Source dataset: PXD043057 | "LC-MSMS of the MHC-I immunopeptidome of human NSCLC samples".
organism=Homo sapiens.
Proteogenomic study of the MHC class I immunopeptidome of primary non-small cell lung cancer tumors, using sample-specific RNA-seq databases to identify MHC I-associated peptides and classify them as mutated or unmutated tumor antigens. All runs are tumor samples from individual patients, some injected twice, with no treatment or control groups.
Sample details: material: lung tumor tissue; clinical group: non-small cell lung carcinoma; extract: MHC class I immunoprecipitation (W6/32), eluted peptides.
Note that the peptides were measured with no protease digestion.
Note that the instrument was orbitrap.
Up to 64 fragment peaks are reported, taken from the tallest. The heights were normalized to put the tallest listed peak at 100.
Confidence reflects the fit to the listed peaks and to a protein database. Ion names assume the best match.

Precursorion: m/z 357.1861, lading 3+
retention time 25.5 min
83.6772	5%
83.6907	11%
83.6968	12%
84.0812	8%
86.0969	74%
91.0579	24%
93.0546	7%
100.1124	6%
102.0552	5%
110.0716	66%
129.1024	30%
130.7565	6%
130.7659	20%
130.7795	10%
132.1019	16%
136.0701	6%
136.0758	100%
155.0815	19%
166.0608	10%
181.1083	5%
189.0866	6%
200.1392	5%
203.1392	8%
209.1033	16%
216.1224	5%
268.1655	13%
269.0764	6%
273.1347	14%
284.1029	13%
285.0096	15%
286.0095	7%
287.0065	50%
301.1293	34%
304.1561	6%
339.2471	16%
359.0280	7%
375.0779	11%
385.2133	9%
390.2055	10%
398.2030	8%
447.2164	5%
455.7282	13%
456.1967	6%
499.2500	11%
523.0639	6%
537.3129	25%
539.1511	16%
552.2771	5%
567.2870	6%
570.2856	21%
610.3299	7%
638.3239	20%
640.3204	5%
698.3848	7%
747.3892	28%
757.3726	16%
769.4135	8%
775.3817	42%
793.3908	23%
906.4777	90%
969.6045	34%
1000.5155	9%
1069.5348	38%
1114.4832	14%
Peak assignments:
  84.0812 immonium K-NH3
  86.0969 immonium L/I
  102.0552 immonium E
  110.0716 immonium H
  132.1019 y1+
  136.0758 immonium Y
  181.1083 int HA-CO
  200.1392 int AK
  209.1033 int HA
  273.1347 a2+
  301.1293 b2+
  385.2133 y7++
  398.2030 y3+
  499.2500 y4+
  552.2771 y5-H2O+
  570.2856 y5+
  698.3848 y6+
  769.4135 y7+
  906.4777 y8+
  1069.5348 prec+
Interpretation: YHAKATEHL (99%)
Molecular formula: C48H72N14O14; Theoretical neutral mass: 1068.5352 Da; Cleavages seen: 7 of 8; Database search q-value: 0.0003; Species: Homo sapiens